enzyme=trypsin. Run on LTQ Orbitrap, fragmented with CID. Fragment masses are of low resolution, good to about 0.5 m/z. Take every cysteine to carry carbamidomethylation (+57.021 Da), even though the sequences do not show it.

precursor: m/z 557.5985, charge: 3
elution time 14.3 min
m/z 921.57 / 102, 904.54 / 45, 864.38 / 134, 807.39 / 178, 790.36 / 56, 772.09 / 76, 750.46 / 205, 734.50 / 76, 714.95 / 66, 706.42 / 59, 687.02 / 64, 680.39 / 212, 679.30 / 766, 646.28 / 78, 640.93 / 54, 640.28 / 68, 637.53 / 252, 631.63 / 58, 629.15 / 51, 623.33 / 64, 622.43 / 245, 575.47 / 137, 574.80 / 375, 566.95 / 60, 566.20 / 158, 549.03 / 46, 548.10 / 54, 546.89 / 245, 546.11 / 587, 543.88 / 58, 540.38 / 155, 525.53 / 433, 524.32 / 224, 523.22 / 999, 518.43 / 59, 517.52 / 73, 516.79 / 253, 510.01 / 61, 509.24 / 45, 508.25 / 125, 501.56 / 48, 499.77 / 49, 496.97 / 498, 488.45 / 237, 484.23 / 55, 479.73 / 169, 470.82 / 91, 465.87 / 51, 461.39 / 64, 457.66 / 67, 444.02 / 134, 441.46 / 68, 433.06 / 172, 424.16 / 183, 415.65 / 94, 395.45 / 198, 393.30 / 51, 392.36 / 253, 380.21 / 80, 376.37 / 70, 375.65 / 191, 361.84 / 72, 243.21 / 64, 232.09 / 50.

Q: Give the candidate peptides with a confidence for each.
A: KNHQEINQGVMCGR
Certainty: 0.99
Runners-up: nothing close

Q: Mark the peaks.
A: 232.09: y2, 243.21: b2, 380.21: b3, 392.36: y3, 393.30: y3 13C, 433.06: b7^2+, 461.39: y8^2+, 496.97: b8^2+, 508.25: b4, 509.24: b4 13C, 523.22: y4, 524.32: y4 13C, 525.53: b9^2+, 574.80: b10^2+, 622.43: y5, 623.33: y5 13C, 637.53: b5 or y11-H2O^2+, 679.30: y6, 680.39: y6 13C, 714.95: y12^2+, 750.46: b6, 772.09: y13^2+, 807.39: y7, 864.38: b7, 921.57: y8

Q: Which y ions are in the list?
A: y2, y3, y4, y5, y6, y7, y8, y12 and y13.

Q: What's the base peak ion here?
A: m/z 523.22 is assigned as y4, that is, the last 4 residues (MCGR), charge 1+.

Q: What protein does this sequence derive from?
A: Molybdopterin-dependent oxidoreductase (FXB42_01835, A0A5D0WW32, Acetobacterium wieringae), residues 722 to 735; it is shared, with other genes numbering 1.

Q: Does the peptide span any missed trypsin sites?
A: 1, after K1.